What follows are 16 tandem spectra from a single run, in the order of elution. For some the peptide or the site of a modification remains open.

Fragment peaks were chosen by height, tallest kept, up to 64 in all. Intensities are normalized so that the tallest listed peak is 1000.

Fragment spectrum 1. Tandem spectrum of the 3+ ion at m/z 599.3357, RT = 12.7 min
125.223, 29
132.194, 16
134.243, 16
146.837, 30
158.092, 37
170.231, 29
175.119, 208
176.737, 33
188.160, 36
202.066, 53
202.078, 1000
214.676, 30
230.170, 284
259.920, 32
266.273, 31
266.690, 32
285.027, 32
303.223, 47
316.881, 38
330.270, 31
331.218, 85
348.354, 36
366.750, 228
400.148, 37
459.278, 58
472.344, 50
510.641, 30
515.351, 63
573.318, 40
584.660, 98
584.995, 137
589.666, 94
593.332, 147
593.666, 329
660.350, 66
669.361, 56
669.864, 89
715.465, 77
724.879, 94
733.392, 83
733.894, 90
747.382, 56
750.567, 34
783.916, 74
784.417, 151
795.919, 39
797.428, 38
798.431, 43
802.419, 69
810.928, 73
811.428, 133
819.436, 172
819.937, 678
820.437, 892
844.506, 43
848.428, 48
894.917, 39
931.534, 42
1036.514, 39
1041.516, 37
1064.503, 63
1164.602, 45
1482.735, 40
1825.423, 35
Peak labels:
ion	m/z
y1-NH3+	158.092
y1+	175.119
cleaved tag	230.170
y2++	266.690
a1+	303.223
b1+	331.218
y4++	366.750
b2+	459.278
y2-NH3+	515.351
parent-H2O+++	593.332
b5+	660.350
y11++	669.361
y11++ isotope	669.864
y4-NH3+	715.465
y12-NH3++	724.879
y12++	733.392
y12++ isotope	733.894
b6+	747.382
a7+	820.437
y5-NH3+	844.506
b7+	848.428
y6-NH3+	931.534
a9+	1036.514
b9+	1064.503
Best hit: [TMT6plex]-TQGSGSTSESIK[TMT6plex]R (confidence 0.90)

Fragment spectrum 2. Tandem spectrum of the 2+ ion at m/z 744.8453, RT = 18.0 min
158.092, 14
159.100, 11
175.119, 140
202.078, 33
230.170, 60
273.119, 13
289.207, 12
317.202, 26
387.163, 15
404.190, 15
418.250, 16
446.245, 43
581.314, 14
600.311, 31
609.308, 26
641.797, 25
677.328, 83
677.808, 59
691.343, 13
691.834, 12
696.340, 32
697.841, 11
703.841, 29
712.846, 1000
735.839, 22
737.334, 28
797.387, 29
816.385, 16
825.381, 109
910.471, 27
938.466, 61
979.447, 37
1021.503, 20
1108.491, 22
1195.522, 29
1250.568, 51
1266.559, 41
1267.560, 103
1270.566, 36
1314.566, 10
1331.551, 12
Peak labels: -
Best hit: unidentified

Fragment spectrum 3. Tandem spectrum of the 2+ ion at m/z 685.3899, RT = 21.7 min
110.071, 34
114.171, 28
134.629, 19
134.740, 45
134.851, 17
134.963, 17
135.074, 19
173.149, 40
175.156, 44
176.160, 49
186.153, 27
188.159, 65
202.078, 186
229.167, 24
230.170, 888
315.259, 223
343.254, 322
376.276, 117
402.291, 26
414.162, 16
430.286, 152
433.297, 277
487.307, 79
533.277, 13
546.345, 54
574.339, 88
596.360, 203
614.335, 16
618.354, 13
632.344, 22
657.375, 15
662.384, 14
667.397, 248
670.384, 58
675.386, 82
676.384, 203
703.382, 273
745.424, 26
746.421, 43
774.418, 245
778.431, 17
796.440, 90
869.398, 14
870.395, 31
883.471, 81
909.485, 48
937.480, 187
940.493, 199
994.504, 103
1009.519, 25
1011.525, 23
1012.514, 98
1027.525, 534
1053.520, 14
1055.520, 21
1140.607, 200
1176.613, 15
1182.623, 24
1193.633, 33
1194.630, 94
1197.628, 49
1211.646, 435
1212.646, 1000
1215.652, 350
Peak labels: -
Best hit: no reliable match

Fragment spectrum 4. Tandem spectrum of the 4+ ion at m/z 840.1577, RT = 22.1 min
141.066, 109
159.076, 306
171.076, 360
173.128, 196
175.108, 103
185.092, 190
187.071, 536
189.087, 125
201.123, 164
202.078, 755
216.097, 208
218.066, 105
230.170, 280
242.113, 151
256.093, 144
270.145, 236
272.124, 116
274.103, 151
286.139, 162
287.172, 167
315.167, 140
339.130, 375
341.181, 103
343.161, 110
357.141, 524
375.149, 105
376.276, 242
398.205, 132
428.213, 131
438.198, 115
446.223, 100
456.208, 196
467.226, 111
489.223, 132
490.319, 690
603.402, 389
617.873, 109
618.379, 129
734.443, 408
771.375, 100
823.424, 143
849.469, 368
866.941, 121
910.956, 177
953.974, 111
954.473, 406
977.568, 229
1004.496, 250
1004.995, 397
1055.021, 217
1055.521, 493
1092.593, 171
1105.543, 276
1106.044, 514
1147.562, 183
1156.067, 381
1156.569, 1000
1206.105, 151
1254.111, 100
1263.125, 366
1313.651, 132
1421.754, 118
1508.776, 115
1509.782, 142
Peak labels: -
Best hit: unassigned

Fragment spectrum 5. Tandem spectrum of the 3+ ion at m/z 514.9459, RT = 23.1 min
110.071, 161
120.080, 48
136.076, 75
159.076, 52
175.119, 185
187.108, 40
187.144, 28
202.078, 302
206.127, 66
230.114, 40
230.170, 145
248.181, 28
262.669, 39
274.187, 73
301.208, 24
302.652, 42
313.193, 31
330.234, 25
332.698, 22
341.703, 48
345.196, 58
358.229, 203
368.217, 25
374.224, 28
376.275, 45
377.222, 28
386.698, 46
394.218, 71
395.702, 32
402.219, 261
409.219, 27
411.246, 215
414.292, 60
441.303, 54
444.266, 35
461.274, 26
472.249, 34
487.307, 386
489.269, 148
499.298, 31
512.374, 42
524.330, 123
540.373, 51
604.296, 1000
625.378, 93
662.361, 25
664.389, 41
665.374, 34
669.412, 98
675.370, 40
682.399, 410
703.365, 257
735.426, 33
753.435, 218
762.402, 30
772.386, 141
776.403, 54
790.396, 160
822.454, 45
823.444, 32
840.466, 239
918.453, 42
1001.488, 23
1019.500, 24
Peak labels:
ion	m/z
imm H	110.071
SA internal	159.076
y1+	175.119
VS internal	187.108
y3++	206.127
AGT internal	230.114
cleaved tag	230.170
y4++	262.669
y2+	274.187
y5++	313.193
a1+	330.234
y6-H2O++	332.698
y6++	341.703
b1+	358.229
y7-H2O++	368.217
y7++	377.222
y3-NH3+	394.218
GTIH internal	409.219
y3+	411.246
a2+	461.274
b2+	489.269
y4+	524.330
b3+	604.296
y5+	625.378
y6-H2O+	664.389
y6-NH3+	665.374
a4+	675.370
y6+	682.399
b4+	703.365
y7-H2O+	735.426
y7+	753.435
a5+	762.402
b5-H2O+	772.386
b5+	790.396
y8-H2O+	822.454
y8-NH3+	823.444
y8+	840.466
b7+	918.453
b8-H2O+	1001.488
b8+	1019.500
Best hit: [TMT6plex]-QMDVSAGTIHVR (confidence 0.99)

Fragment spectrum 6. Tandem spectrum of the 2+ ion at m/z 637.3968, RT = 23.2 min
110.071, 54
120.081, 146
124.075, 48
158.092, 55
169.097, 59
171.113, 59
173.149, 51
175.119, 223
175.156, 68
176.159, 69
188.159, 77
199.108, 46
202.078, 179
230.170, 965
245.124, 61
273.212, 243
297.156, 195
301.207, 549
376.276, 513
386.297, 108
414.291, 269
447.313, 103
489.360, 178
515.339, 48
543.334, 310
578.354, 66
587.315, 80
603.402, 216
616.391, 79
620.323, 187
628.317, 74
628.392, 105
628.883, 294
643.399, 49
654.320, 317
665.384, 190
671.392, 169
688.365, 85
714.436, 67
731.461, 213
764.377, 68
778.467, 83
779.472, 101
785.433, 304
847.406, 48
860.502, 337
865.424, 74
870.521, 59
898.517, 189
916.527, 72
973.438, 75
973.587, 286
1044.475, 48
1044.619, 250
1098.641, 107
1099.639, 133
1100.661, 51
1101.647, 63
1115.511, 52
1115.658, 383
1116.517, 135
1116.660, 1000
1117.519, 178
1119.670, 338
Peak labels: -
Best hit: none found

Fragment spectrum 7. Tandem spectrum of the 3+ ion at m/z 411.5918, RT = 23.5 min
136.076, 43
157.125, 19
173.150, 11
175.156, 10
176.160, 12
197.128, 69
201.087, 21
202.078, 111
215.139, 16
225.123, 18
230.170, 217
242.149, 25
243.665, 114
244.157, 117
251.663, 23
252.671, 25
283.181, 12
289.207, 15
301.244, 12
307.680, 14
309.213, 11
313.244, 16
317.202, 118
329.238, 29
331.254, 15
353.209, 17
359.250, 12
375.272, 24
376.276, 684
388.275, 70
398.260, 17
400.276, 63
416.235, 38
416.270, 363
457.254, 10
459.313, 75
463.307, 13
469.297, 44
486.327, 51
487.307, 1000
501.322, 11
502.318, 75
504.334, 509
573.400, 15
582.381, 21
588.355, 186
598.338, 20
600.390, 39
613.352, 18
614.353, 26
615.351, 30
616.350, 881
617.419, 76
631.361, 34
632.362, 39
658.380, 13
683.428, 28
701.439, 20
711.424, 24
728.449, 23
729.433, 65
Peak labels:
ion	m/z
AE internal	201.087
cleaved tag	230.170
LQ internal	242.149
y2-NH3++	244.157
y2++	252.671
a1+	289.207
y3++	309.213
b1+	317.202
y1-NH3+	359.250
y1+	376.276
a2+	388.275
b2-H2O+	398.260
b2+	416.270
a3+	459.313
b3-H2O+	469.297
y2-H2O+	486.327
b3+	487.307
y2+	504.334
a4+	588.355
b4-H2O+	598.338
y3-NH3+	600.390
b4+	616.350
y3+	617.419
a5+	701.439
b5-H2O+	711.424
y4-H2O+	728.449
b5+	729.433
Best hit: [TMT6plex]-SVAELQK[TMT6plex] (confidence 0.90)

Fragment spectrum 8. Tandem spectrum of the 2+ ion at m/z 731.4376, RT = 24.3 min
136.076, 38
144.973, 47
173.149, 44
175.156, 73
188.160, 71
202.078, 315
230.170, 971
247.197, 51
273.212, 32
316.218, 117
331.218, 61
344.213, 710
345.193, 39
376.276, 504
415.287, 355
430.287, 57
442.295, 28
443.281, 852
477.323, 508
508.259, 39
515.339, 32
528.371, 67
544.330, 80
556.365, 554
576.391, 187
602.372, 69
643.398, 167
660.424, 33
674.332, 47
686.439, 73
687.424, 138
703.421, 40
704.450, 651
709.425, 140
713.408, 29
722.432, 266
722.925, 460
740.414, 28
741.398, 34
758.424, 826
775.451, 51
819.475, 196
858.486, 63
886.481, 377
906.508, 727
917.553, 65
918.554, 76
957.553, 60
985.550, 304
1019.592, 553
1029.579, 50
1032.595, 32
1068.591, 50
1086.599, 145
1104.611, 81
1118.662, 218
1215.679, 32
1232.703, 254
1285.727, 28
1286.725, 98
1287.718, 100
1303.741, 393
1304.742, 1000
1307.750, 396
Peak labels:
ion	m/z
cleaved tag	230.170
a1+	316.218
b1+	344.213
y1+	376.276
a2+	415.287
b2+	443.281
y2+	477.323
a3+	528.371
b3+	556.365
y3+	576.391
b4+	643.398
y4-H2O+	686.439
y4-NH3+	687.424
y4+	704.450
parent-H2O++	722.432
parent-NH3++	722.925
b5-H2O+	740.414
b5-NH3+	741.398
b5+	758.424
y5+	819.475
a6+	858.486
b6+	886.481
y6+	906.508
a7+	957.553
b7+	985.550
y7+	1019.592
b8-H2O+	1068.591
b8+	1086.599
y8+	1118.662
Best hit: [TMT6plex]-NVISDQVTK[TMT6plex] (confidence 0.99)

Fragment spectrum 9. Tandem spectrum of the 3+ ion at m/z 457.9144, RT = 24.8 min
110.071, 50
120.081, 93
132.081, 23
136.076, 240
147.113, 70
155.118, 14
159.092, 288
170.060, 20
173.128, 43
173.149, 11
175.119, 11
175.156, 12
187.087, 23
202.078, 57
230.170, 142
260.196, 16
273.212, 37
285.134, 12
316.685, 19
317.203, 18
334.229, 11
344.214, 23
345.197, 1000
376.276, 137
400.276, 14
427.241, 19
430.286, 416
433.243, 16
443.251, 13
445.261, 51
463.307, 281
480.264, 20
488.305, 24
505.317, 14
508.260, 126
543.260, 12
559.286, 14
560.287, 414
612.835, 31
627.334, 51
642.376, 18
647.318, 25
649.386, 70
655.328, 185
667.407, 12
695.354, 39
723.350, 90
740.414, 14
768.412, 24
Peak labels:
ion	m/z
imm Y	136.076
imm W	159.092
cleaved tag	230.170
y3-NH3++	316.685
b1+	317.203
y1+	376.276
b2+	445.261
y2+	463.307
b3-NH3+	543.260
b3+	560.287
y3+	649.386
a4+	695.354
b4+	723.350
Best hit: [TMT6plex]-SQDYWSK[TMT6plex] (confidence 0.90)

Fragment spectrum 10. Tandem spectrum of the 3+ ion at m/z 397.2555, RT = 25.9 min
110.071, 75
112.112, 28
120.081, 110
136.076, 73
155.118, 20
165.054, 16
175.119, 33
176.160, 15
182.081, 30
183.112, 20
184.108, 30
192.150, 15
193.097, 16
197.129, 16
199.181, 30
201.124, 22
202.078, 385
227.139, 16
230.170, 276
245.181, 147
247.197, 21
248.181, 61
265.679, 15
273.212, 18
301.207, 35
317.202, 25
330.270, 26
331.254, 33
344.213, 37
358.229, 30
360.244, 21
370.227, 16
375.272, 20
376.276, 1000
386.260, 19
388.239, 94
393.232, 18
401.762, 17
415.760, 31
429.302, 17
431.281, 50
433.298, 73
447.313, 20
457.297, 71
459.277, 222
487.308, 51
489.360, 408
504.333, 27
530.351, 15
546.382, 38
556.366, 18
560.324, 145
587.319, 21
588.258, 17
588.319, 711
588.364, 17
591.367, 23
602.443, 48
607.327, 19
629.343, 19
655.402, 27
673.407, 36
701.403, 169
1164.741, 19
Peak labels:
ion	m/z
cleaved tag	230.170
y2++	245.181
a1+	273.212
b1+	301.207
a2+	360.244
b2-H2O+	370.227
y1+	376.276
b2+	388.239
y5++	401.762
a3+	431.281
b3+	459.277
y2+	489.360
a4+	560.324
b4+	588.319
y3+	602.443
a5+	673.407
b5+	701.403
Best hit: [TMT6plex]-ASAELIK[TMT6plex] (confidence 0.80)

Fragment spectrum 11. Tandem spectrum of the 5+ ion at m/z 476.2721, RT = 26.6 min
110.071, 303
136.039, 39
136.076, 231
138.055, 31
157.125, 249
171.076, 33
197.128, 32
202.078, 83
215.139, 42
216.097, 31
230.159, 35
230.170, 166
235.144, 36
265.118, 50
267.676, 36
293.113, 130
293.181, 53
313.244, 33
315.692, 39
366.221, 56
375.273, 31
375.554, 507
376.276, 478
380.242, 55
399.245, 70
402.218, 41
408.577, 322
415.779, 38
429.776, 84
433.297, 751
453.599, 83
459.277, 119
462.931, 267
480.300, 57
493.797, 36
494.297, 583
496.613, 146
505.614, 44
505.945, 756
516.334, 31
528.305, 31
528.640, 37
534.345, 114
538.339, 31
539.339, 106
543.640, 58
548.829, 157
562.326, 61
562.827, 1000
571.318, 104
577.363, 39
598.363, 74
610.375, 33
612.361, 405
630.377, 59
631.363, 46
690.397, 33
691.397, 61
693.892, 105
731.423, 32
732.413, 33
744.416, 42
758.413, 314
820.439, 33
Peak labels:
ion	m/z
imm H	110.071
imm Y	136.076
IT-H2O internal	197.128
IT internal	215.139
TN internal	216.097
cleaved tag	230.170
YE-CO internal	265.118
y3++	267.676
YE internal	293.113
y4-H2O++	315.692
b6+++	375.554
y1+	376.276
b3++	380.242
b2+	402.218
b7+++	408.577
b4++	429.776
y2+	433.297
b8+++	462.931
b5++	494.297
b9+++	505.945
y3-H2O+	516.334
y3+	534.345
b10+++	543.640
b6++	562.827
b7++	612.361
y4-H2O+	630.377
y4-NH3+	631.363
b8++	693.892
y5-H2O+	731.423
y5-NH3+	732.413
b9++	758.413
Best hit: [TMT6plex]-GDK[TMT6plex]VEHVYEITNTGK[TMT6plex] (confidence 0.98)

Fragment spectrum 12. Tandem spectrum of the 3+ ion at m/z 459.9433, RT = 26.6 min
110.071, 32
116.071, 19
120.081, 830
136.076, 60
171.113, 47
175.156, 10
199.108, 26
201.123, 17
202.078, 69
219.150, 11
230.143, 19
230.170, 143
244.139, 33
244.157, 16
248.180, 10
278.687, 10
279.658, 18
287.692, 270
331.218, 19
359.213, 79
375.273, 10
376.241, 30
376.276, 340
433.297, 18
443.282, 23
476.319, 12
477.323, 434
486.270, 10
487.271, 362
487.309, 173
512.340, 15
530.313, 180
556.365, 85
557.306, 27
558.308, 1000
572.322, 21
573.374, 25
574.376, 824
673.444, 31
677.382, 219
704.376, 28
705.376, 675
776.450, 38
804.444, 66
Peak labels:
ion	m/z
imm F	120.081
PT-CO internal	171.113
PT internal	199.108
cleaved tag	230.170
y3-H2O++	278.687
y3++	287.692
a1+	331.218
b1+	359.213
y1+	376.276
y2+	477.323
b2+	487.271
a3+	530.313
y3-H2O+	556.365
b3+	558.308
y3+	574.376
y4+	673.444
a4+	677.382
b4+	705.376
a5+	776.450
b5+	804.444
Best hit: [TMT6plex]-EQAFVPTK[TMT6plex] (confidence 0.98)

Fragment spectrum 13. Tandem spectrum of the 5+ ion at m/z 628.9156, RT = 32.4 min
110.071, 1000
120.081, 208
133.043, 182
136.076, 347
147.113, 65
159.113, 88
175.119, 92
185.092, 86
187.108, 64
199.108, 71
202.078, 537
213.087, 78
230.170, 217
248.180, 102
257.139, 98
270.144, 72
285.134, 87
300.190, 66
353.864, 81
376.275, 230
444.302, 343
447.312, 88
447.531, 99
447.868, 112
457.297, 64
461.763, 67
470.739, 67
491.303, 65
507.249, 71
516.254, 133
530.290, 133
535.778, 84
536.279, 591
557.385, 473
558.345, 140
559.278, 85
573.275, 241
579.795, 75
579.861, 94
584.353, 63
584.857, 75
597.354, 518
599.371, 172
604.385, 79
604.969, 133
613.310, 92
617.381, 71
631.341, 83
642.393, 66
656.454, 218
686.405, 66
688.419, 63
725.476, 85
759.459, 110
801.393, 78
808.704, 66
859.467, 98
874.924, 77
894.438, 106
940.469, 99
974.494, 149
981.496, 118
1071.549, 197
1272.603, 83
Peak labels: -
Best hit: not identified

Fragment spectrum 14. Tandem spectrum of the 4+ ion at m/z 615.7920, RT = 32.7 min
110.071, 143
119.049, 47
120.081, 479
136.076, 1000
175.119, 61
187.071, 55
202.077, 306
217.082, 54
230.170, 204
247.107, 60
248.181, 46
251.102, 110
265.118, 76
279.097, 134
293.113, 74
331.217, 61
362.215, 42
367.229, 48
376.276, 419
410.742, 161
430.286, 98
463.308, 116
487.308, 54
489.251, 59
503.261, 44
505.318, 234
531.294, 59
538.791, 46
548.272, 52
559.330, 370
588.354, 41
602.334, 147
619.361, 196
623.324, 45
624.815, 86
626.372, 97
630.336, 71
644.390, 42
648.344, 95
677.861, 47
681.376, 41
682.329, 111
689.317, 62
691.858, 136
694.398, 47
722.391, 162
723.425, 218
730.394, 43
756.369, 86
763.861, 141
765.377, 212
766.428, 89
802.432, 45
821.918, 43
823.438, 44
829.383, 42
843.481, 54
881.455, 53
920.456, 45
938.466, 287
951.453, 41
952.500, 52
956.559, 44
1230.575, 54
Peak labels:
ion	m/z
imm F	120.081
imm Y	136.076
DA internal	187.071
TD internal	217.082
cleaved tag	230.170
YT-H2O internal	247.107
DY-CO internal	251.102
YT internal	265.118
DY internal	279.097
EY internal	293.113
b1+	331.217
y1+	376.276
b2+	430.286
y2-H2O+	487.308
y2+	505.318
b3+	559.330
y3-NH3+	602.334
y3+	619.361
a4+	694.398
b4+	722.391
y4+	766.428
b5+	823.438
y5+	881.455
b6-H2O+	920.456
b6+	938.466
y6+	952.500
b8+	1230.575
Best hit: [TMT6plex]-TVEYTDYEYDADFNEK[TMT6plex] (confidence 0.99)

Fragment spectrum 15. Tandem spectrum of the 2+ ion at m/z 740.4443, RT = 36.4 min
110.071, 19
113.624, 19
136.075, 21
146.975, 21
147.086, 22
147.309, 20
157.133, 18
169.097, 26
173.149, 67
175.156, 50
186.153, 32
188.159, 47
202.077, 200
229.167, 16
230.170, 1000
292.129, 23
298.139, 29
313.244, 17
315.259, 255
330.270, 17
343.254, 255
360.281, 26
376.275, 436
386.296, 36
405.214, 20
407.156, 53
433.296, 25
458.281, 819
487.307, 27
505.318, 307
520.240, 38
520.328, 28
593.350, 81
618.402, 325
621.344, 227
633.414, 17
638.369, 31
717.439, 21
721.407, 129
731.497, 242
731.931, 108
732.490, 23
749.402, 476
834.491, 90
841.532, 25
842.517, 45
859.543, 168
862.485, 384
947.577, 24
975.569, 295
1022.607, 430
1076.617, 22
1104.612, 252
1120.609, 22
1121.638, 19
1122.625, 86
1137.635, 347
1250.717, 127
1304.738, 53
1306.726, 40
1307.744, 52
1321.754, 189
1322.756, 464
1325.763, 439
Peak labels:
ion	m/z
imm Y	136.075
cleaved tag	230.170
YQ internal	292.129
a1+	315.259
b1+	343.254
y1+	376.275
YQL internal	405.214
DYQ internal	407.156
b2+	458.281
y2-H2O+	487.307
y2+	505.318
DYQL internal	520.240
a3+	593.350
y3+	618.402
b3+	621.344
a4+	721.407
parent-NH3++	731.931
b4+	749.402
a5+	834.491
y5-H2O+	841.532
y5-NH3+	842.517
y5+	859.543
b5+	862.485
a6+	947.577
b6+	975.569
y6+	1022.607
a7+	1076.617
b7+	1104.612
y7-NH3+	1120.609
y7+	1137.635
Best hit: [TMT6plex]-IDYQLLEK[TMT6plex] (confidence 0.95)

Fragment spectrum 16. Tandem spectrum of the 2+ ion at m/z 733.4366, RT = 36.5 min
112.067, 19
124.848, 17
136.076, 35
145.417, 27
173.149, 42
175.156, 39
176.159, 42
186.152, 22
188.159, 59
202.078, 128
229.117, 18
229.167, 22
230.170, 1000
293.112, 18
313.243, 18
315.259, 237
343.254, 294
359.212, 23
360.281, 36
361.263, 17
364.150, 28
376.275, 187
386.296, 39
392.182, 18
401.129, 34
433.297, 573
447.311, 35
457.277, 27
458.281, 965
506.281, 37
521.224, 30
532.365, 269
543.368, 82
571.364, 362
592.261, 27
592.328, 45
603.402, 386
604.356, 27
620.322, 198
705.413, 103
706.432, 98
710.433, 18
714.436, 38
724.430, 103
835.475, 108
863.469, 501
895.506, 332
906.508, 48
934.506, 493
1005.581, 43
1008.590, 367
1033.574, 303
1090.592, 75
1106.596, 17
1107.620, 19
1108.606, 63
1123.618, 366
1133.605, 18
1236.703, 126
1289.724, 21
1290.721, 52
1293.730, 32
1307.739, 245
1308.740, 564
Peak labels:
ion	m/z
imm Y	136.076
DL internal	229.117
cleaved tag	230.170
YE internal	293.112
a1+	315.259
b1+	343.254
YEA internal	364.150
y1+	376.275
DLY internal	392.182
y2+	433.297
b2+	458.281
DLYE internal	521.224
y3+	532.365
a3+	543.368
b3+	571.364
y4+	603.402
y5-H2O+	714.436
parent-H2O++	724.430
a5+	835.475
b5+	863.469
y6+	895.506
a6+	906.508
b6+	934.506
a7+	1005.581
y7+	1008.590
b7+	1033.574
b8+	1090.592
y8-NH3+	1106.596
y8+	1123.618
Best hit: [TMT6plex]-IDLYEAVGK[TMT6plex] (confidence 0.65); alternatively [TMT6plex]-IDIYEAVGK[TMT6plex] (confidence 0.30)

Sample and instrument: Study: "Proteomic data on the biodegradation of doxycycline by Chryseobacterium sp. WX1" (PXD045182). Species of origin: Chryseobacterium sp. P567. Cells lysed in 8 M urea/1% SDS with sonication, BCA quantified, reduced, alkylated, digested; peptides TMT-labelled, pooled, fractionated by high-pH C18 UPLC; fractions analysed on Orbitrap Exploris 480. The sample: strain: WX1; material: cells; time: 24 h; medium: doxycycline degradation medium. The peptides result from digestion with trypsin. Run on Orbitrap Exploris 480, fragmented with HCD.